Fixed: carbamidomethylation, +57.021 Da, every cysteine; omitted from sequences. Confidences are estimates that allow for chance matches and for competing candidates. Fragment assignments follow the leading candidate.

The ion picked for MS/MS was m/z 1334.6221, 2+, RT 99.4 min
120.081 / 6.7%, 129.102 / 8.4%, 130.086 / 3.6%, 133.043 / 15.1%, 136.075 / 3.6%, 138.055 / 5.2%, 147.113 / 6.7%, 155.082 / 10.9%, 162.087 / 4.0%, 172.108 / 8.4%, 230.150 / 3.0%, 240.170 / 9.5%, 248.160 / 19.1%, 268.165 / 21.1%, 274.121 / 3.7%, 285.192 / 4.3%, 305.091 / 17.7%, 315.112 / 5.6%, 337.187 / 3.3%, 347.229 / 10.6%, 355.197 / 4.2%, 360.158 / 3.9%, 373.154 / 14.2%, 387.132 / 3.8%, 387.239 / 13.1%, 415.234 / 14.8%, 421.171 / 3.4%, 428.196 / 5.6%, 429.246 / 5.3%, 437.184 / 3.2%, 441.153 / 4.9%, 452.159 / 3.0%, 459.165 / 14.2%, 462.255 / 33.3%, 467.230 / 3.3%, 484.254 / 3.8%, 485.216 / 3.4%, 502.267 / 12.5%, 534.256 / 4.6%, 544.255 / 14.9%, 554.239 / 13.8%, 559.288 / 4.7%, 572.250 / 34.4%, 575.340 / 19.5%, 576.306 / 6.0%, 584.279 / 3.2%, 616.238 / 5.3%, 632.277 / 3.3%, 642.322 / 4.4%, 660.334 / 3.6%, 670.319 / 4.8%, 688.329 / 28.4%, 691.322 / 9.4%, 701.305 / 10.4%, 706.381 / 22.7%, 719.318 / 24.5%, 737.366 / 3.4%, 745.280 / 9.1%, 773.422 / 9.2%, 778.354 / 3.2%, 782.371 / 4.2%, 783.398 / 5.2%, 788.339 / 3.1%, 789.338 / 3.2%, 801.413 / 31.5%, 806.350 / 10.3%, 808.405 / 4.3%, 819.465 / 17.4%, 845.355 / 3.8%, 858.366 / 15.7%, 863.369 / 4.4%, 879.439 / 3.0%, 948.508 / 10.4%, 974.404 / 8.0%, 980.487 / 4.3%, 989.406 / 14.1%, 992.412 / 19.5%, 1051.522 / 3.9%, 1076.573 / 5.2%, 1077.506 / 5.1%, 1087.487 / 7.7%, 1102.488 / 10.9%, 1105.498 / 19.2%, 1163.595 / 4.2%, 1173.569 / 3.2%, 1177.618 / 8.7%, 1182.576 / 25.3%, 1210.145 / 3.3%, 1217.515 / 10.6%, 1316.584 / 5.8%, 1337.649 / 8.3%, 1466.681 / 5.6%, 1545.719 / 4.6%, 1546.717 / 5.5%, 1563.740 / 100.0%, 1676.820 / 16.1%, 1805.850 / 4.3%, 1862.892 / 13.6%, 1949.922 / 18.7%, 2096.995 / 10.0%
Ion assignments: {"120.081": "immonium F", "129.102": "y(1)-18", "130.086": "y(1)-17", "133.043": "immonium C(cam)", "147.113": "y(1)", "155.082": "internal PG", "230.150": "y(2)-18", "248.160": "y(2)", "268.165": "internal PGL", "305.091": "b(3)", "315.112": "internal GCP", "347.229": "y(3)", "360.158": "internal MID", "387.132": "internal PEC", "415.234": "internal PGLF", "421.171": "internal FSGE", "428.196": "internal CPGL", "441.153": "b(5)-18", "459.165": "b(5)", "462.255": "y(4)", "502.267": "internal PGLFS", "544.255": "a(6)", "554.239": "b(6)-18", "559.288": "internal PGLFSG", "572.250": "b(6)", "575.340": "y(5)", "616.238": "internal PECTQ", "691.322": "a(7)", "701.305": "b(7)-18", "706.381": "y(6)", "719.318": "b(7)", "745.280": "internal PECTQE", "778.354": "a(8)", "782.371": "y(13)^2", "788.339": "b(8)-18", "789.338": "b(8)-18 13C", "806.350": "b(8)", "819.465": "y(7)", "845.355": "b(9)-18", "863.369": "b(9)", "948.508": "y(8)", "974.404": "b(10)-18", "992.412": "b(10)", "1076.573": "y(9)", "1077.506": "a(11)", "1087.487": "b(11)-18", "1105.498": "b(11)", "1173.569": "y(21)-18^2", "1177.618": "y(10)", "1182.576": "y(21)^2", "1337.649": "y(11)", "1466.681": "y(12)", "1545.719": "y(13)-18", "1546.717": "y(13)-17", "1563.740": "y(13)", "1676.820": "y(14)", "1862.892": "y(16)", "1949.922": "y(17)", "2096.995": "y(18)"}
Best match: SGCPGLFSGELPECTQELMIDVTK
Reliability: very strong
Not ruled out: none close
Chemical formula: C113H182N28O40S3
Calculated mass: 2667.2230 Da
Bond coverage: 20 of 23
Source protein: Dynactin subunit 5 (DCTN5, Q9BTE1)
Residues: 147-170
Protein's organism: Homo sapiens

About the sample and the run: The sample is from Homo sapiens. Recorded for this sample: material: kidney tissue; method: LC-MS/MS, Q Exactive HF. The peptide ions were fragmented by HCD.